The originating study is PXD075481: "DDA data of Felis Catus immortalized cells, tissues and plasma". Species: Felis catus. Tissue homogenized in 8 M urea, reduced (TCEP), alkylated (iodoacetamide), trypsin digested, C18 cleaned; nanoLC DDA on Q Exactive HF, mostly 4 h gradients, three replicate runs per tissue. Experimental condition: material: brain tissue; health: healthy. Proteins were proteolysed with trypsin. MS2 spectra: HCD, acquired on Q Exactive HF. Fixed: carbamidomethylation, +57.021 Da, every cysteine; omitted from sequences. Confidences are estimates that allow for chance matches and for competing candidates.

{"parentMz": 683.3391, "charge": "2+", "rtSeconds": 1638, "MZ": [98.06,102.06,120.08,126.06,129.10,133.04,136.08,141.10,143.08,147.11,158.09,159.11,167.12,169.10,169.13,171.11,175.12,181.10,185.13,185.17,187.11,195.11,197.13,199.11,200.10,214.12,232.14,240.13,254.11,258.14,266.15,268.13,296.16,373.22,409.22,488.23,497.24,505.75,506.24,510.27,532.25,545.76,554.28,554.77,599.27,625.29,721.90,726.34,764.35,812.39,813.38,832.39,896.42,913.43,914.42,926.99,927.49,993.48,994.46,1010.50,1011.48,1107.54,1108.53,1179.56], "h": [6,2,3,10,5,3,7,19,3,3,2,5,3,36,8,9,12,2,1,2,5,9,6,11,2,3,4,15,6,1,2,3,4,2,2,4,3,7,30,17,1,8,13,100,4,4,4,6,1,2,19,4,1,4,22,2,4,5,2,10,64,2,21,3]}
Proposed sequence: VSAPPTSTN[Deamidated]TFSR - 0.99
Modifications: deamidation on N9
Elemental formula: C58H92N16O22
Precursor mass error: +4.7 ppm
Share of listed intensity explained: 73%
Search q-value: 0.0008
Neutral mass: 1364.664 Da
What each peak is: 554.77 [y10++]; 1011.48 [y9]; 169.10 [b2-H2O]; 506.24 [y9++]; 914.42 [y8]; 1108.53 [y10]; 813.38 [y7]; 510.27 [y4]; 240.13 [b3-H2O]; 175.12 [y1]; 199.11 [internal PT]; 195.11 [internal PP]; 171.11 [internal PT-CO]; 545.76 [y10-H2O++]; 726.34 [y6]; 159.11 [a2]; 187.11 [b2]; 296.16 [internal PPT]; 625.29 [y5]; 599.27 [internal PPTSTN[Deamidated]]; 167.12 [internal PP-CO]; 1179.56 [y11]; 497.24 [y9-H2O++]; 120.08 [F immonium]; 158.09 [y1-NH3]; 266.15 [internal APP]; 409.22 [y3]; 994.46 [y9-NH3]; 181.10 [internal PT-H2O]; 258.14 [b3]